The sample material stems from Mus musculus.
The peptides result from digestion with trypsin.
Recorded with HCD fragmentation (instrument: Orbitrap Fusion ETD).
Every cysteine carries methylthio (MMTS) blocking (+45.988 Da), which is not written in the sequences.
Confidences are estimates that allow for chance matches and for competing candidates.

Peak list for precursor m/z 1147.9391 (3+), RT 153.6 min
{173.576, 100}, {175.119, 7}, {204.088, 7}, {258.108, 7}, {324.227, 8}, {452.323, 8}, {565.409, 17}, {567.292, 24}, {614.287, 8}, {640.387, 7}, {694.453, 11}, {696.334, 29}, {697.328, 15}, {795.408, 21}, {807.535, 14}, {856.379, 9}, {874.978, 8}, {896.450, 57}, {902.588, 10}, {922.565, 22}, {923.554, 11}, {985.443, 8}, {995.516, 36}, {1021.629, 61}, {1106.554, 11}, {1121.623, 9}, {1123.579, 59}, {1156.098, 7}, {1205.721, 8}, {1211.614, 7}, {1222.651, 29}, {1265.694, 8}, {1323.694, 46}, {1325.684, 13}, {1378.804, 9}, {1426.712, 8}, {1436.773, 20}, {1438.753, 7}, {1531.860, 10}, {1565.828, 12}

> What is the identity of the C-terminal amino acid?
R, arginine.

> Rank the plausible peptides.
KPLLIEIDVPSTAQENQEITVQVTVETQYR, confident, 99%

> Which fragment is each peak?
y1+ (175.119), int. QE (258.108), int. PLL (324.227), b4+ (452.323), b5+ (565.409), y4+ (567.292), b6+ (694.453), y5+ (696.334), y6+ (795.408), b7+ (807.535), b16++ (874.978), y7+ (896.450), b8+ (922.565), y8+ (995.516), b9+ (1021.629), y9-NH3+ (1106.554), y9+ (1123.579), b11+ (1205.721), y10+ (1222.651), y11+ (1323.694), y12+ (1436.773), y13+ (1565.828)

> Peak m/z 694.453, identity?
That's b6+ at m/z 694.453, in other words the first 6 residues (KPLLIE), charge 1+.

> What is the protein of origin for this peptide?
Prolactin-inducible protein homolog (Pip, P02816), residues 34 to 63.

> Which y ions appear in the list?
y1, y4, y5, y6, y7, y8, y9, y10, y11, y12 and y13.